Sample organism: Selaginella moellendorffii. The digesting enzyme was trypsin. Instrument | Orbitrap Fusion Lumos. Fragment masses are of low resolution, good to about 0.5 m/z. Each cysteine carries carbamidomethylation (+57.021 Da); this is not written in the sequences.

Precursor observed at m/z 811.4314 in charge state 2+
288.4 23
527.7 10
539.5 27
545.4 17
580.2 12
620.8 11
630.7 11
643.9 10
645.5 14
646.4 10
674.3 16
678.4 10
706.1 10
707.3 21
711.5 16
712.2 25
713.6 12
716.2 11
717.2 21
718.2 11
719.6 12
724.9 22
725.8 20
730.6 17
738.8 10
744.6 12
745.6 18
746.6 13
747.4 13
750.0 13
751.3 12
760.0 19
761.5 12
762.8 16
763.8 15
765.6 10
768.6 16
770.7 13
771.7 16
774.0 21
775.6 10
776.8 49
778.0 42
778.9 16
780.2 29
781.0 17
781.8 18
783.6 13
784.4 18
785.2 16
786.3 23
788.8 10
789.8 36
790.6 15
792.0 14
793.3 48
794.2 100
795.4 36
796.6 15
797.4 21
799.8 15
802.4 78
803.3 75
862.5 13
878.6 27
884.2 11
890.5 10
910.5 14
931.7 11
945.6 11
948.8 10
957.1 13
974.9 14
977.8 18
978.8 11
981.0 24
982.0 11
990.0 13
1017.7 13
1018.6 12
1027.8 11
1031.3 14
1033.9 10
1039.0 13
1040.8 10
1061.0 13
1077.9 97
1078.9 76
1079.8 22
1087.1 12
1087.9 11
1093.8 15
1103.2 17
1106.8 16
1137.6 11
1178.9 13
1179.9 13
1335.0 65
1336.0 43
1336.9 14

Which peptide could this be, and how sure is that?
SLNETPHVVELDLR (confidence 98%)

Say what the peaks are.
ion	m/z
y(2)	288.4
y(5)	645.5
y(6)	744.6
y(9)	1077.9
y(9)²⁺	539.5
y(10)	1178.9
b(5)	545.4
b(8)	878.6
b(9)	977.8
b(10)	1106.8
b(12)	1335.0
parent-H2O²⁺	802.4
b(9) isotope	978.8
y(9) isotope	1078.9
b(12) isotope	1336.0